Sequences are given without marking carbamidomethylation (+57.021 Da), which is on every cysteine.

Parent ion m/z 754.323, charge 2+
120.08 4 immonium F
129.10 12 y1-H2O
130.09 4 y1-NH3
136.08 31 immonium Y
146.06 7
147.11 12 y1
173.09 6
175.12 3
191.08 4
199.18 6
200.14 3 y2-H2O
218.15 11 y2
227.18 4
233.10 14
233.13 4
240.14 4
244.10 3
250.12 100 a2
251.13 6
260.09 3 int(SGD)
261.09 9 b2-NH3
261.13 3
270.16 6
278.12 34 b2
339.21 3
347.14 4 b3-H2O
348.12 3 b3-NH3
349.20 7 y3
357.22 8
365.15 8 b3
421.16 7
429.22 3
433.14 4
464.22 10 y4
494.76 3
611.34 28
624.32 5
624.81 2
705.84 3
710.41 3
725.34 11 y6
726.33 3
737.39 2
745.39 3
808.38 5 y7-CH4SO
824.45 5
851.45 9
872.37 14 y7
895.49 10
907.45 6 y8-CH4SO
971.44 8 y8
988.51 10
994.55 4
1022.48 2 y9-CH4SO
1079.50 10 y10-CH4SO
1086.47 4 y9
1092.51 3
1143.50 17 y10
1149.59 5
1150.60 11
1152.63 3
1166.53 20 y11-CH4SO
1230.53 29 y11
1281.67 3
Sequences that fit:
1. NYSGDVM[Oxidation]NFDMAK	firm
Modified residues: oxidation on M7
Cleavages seen: 10 of 12
Order taken from the database: N1-Y2, N8-F9

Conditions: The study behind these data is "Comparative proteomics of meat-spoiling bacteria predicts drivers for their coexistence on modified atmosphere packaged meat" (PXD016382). The sample: material: bacterial cells; medium: meat simulation medium; time: exponential growth phase. Proteins were proteolysed with trypsin. How were the spectra acquired? On Q Exactive HF-X, using HCD.